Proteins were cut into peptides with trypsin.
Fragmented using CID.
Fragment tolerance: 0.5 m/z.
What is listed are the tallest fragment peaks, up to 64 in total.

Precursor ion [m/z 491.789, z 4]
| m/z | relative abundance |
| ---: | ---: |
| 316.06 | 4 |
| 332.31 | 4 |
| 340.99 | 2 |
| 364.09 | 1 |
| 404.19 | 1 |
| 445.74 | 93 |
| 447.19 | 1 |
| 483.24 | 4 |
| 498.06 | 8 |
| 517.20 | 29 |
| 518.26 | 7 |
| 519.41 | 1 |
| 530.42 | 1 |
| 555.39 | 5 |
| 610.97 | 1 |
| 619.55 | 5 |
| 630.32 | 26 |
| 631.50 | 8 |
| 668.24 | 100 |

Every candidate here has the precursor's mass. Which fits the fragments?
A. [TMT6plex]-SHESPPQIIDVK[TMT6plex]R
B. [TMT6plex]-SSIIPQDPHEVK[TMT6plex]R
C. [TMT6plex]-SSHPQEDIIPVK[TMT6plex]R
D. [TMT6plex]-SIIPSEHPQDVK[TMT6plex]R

B. How many b and y ions match? 2 for A, 11 for B, 3 for C and 3 for D.

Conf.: 99%
Peak identities: y6+++ at 332.31, y9+++ at 445.74, y10+++ at 483.24, y6++ at 498.06, b3 at 517.20, b3 iso1 at 518.26, y7++ at 555.39, y8++ at 619.55, b4 at 630.32, y9++ at 668.24